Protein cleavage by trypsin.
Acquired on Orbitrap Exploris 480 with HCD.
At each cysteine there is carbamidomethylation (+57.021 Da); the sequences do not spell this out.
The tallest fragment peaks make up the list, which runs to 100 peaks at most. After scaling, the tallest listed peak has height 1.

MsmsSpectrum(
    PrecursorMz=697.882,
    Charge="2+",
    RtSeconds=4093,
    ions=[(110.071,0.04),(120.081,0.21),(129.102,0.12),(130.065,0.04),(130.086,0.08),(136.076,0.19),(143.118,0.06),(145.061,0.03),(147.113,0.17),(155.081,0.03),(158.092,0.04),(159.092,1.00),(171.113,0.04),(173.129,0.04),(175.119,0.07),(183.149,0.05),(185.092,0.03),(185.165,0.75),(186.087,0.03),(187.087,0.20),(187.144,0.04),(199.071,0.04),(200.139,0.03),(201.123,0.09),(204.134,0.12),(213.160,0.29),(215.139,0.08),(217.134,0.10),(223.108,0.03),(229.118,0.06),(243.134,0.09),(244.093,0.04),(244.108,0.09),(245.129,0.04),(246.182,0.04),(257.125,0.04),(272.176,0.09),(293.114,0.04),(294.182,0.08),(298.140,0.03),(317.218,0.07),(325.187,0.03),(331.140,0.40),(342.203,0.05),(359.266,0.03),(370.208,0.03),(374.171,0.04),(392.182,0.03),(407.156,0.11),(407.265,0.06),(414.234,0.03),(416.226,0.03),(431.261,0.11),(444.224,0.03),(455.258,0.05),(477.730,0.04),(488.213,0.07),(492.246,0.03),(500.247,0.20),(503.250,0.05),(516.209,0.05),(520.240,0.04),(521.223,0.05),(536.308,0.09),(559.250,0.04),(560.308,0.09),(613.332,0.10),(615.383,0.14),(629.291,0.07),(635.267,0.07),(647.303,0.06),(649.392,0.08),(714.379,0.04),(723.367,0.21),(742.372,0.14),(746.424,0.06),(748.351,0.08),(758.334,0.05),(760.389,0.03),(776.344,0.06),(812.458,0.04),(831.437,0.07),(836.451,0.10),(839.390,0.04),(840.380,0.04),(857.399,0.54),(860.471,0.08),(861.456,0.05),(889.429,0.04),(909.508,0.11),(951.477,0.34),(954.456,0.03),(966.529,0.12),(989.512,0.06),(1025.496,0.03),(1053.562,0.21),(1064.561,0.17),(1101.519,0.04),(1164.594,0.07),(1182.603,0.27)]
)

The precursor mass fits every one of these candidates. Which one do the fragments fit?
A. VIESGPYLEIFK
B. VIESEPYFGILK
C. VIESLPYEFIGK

A
Count the b and y ions that match: 13 for A, 6 for B and 8 for C.

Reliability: 0.99
Assignments: 120.08 is Imm-F; 129.10 is y1-H2O; 130.09 is y1-NH3; 136.08 is Imm-Y; 147.11 is y1; 185.17 is a2; 213.16 is b2; 294.18 is y2; 342.20 is b3; 407.27 is y3; 455.26 is y7^2+; 503.25 is int(PYLE); 536.31 is y4; 649.39 is y5; 812.46 is y6; 909.51 is y7; 966.53 is y8; 1053.56 is y9; 1164.59 is y10-H2O; 1182.60 is y10
Looks chimeric with: SGWIDIYENIGK (2+, m/z 697.85): 145.06 is b2; 204.13 is y2; 317.22 is y3; 331.14 is b3; 431.26 is y4; 444.22 is b4; 559.25 is b5; 560.31 is y5; 723.37 is y6; 836.45 is y7; 951.48 is y8; 1064.56 is y9